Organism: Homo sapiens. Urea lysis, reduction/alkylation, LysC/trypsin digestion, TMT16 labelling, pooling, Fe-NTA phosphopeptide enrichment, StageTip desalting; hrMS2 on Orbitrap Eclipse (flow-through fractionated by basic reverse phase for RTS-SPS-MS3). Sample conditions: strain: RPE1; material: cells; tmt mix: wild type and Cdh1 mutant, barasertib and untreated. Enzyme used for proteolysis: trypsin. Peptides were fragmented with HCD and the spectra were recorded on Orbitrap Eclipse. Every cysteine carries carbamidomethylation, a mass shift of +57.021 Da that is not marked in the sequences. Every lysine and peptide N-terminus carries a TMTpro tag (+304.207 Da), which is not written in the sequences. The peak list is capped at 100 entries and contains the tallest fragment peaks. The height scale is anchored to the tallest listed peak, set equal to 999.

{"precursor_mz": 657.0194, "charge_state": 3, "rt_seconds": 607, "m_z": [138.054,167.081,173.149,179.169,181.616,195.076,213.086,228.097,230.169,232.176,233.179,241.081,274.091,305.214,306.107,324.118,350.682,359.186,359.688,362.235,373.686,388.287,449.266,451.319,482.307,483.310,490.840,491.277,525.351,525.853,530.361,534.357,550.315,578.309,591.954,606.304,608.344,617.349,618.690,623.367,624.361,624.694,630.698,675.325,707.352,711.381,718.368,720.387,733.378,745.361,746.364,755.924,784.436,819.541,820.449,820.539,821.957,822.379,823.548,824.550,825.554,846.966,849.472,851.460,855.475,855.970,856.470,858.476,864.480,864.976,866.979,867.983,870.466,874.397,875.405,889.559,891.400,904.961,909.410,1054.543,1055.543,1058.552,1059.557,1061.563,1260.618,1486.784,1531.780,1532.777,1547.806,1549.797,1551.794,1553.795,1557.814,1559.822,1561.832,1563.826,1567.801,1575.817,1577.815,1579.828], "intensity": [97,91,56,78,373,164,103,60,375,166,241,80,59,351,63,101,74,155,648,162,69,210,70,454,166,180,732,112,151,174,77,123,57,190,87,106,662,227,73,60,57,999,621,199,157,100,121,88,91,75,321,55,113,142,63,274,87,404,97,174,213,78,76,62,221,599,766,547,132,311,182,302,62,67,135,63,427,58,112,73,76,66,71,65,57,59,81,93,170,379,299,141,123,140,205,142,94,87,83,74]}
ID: GSEEDS[Phospho]PKK, probability 0.99
Modifications: phosphorylation on S6
Theoretical neutral mass: 1968.0387 Da
Error: -1.2 ppm
Intensity explained: 18%
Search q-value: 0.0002
From protein: 17S U2 SnRNP complex component HTATSF1 (HTATSF1, O43719)
Stretches of unproven order: P7-K8
Identified fragments: {"451.319": "y1", "490.840": "y3 2+", "362.235": "b1", "449.266": "b2", "578.309": "b3", "707.352": "b4", "822.379": "b5", "525.351": "y4-H3PO4 2+", "891.400": "b6-H3PO4", "550.315": "a3", "624.361": "parent-H3PO4 3+", "305.214": "whole tag", "525.853": "y4-H3PO4 2+ isotope"}